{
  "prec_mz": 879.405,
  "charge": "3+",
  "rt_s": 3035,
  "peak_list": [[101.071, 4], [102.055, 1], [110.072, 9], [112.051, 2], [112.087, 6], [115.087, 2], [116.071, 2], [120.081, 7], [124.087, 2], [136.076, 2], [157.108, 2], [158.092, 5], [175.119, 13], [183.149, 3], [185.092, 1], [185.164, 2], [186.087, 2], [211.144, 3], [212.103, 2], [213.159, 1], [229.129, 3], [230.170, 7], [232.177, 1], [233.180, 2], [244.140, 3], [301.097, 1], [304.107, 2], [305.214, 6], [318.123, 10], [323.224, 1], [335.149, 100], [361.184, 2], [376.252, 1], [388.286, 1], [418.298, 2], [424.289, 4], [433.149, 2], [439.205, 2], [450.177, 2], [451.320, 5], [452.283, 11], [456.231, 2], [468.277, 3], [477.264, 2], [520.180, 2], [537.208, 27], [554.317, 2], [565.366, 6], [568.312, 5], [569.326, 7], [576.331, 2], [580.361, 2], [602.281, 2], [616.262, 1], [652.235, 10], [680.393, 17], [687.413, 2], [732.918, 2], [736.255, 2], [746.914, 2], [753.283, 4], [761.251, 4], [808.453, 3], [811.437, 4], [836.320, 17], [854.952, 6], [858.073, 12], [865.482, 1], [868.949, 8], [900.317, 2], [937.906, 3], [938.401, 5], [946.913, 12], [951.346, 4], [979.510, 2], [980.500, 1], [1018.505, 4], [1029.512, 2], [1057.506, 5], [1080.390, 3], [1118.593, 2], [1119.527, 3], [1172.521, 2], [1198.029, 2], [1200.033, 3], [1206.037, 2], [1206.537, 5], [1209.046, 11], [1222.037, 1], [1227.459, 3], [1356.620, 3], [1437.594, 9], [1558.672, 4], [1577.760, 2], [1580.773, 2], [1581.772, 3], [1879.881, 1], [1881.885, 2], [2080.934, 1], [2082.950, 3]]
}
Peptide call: [+304.2071]-FIDQGNRPLFEDM[+15.9949]TDSDC[+57.0215]R
Reliability: 99%
Mods: a TMTpro tag on the N-terminus, oxidation on M13 and carbamidomethylation on C18
Molecular formula: C104[13C]7H171N29[15N]2O39S2
Monoisotopic mass: 2635.1967 Da
Cleavages seen: 15 of 18
Protein's organism: Homo sapiens
Observed mass: 2635.193 Da
Cleavage: one end was not made by the enzyme
Order taken from the database: G5-N6, P8-F10
Fragment matches: y1 175.119; y2 335.149; y3 450.177; y4 537.208; y5 652.235; y6 753.283; y7 900.317; b1 452.283; b2 565.366; b3 680.393; b4 808.453; b6 979.510; b7 2+ 568.312; b10 2+ 746.914; b11 2+ 811.437; b12 2+ 868.949; y1-H2O 157.108; y1-NH3 158.092; y2-NH3 318.123; y3-NH3 433.149; y4-NH3 520.180; y6-NH3 736.255; y7-CH4SO 836.320; y8-CH4SO 951.346; y9-CH4SO 1080.390; y10-CH4SO 1227.459; y12-CH4SO 1437.594; b7-NH3 1118.593; a1 424.289; parent-CH4SO 3+ 858.073; internal PL-CO 183.149; internal QG 186.087; internal PL 211.144; internal QGNR 456.231; internal PLFED 602.281; imm(Q) 101.071; imm(E) 102.055; imm(R-NH3) 112.087; imm(F) 120.081; whole tag 305.214

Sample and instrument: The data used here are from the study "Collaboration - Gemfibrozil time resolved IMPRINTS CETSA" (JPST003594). Sample species: Homo sapiens. Conditions of this sample: strain: PC3; fraction: 7. The peptides result from digestion with trypsin. Acquisition: HCD on Q Exactive.